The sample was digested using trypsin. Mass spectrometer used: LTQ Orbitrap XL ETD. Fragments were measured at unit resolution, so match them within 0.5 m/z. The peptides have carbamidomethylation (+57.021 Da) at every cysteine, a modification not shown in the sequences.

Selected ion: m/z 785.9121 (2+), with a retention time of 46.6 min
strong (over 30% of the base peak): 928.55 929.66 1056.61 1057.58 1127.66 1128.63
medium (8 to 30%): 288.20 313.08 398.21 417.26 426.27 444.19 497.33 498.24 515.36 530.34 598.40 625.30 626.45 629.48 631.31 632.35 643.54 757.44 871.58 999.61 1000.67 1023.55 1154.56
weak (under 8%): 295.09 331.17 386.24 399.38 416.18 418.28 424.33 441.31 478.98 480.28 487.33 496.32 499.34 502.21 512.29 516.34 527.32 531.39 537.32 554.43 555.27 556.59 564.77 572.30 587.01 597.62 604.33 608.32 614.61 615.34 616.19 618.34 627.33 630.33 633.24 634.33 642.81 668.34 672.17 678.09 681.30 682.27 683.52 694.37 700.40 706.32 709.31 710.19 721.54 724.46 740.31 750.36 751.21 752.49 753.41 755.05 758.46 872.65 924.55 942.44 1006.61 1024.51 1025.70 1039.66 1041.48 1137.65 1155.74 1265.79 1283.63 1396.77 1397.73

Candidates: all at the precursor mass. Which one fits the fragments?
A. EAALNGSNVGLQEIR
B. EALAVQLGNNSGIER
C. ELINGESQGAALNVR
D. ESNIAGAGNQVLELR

D, which is ESNIAGAGNQVLELR. Per candidate, the matched b and y ions number 11 for A, 6 for B, 10 for C and 24 for D.

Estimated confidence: 99%
Assigned peaks:
y2	288.20
y3	417.26
y4	530.34
y5	629.48
y6	757.44
y7	871.58
y8	928.55
y9	999.61
y10	1056.61
y11	1127.66
b3	331.17
b4	444.19
b5	515.36
b6	572.30
b8	700.40
b10	942.44
b11	1041.48
b12	1154.56
b13	1283.63
b14	1396.77
y10-NH3	1039.66
b3-H2O	313.08
b4-H2O	426.27
b5-H2O	497.33
b7-H2O	625.30
b11-H2O	1023.55
b12-NH3	1137.65
a4	416.18
a5	487.33
a7	615.34
y3 isotope	418.28
b5 isotope	516.34
y4 isotope	531.39
y5 isotope	630.33
y6 isotope	758.46
y7 isotope	872.65
y8 isotope	929.66
y9 isotope	1000.67
y10 isotope	1057.58
y11 isotope	1128.63
b12 isotope	1155.74
b14 isotope	1397.73